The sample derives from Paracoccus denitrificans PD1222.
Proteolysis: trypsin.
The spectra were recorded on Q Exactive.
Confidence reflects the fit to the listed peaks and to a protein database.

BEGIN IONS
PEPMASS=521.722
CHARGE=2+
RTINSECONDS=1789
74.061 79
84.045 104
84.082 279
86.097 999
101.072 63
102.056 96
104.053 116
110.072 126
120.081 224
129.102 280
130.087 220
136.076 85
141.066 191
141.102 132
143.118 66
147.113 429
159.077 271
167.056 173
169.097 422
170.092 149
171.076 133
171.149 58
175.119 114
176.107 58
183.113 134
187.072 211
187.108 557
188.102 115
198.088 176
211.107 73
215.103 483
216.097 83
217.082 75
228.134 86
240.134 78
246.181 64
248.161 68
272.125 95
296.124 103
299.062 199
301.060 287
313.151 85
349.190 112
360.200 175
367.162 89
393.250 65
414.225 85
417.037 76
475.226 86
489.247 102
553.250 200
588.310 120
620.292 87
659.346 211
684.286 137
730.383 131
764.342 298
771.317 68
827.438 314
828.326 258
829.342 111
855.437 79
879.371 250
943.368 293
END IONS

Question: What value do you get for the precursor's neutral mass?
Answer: Neutral mass = 2 × (m/z − 1.00728) = 1041.429 Da.

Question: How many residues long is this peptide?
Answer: It contains 10 residues.

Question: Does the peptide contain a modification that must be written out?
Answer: Yes, as follows: oxidation on M7.

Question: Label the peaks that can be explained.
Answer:
y1+: 147.113
y3+: 349.190
y5+: 553.250
y6+: 684.286
y7+: 771.317
y9+: 943.368
b2+: 215.103
b3+: 272.125
y1-H2O+: 129.102
y1-NH3+: 130.087
y5-CH4SO+: 489.247
y6-CH4SO+: 620.292
y8-CH4SO+: 764.342
y9-CH4SO+: 879.371
a2+: 187.108
K-NH3 immonium: 84.082
M immonium: 104.053

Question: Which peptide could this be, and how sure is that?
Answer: VDGSMGM(+15.99)AMK
How sure: strong, 95%

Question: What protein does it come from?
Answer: Sterol-binding domain protein (Pden_1830, A1B333), residues 79 to 88.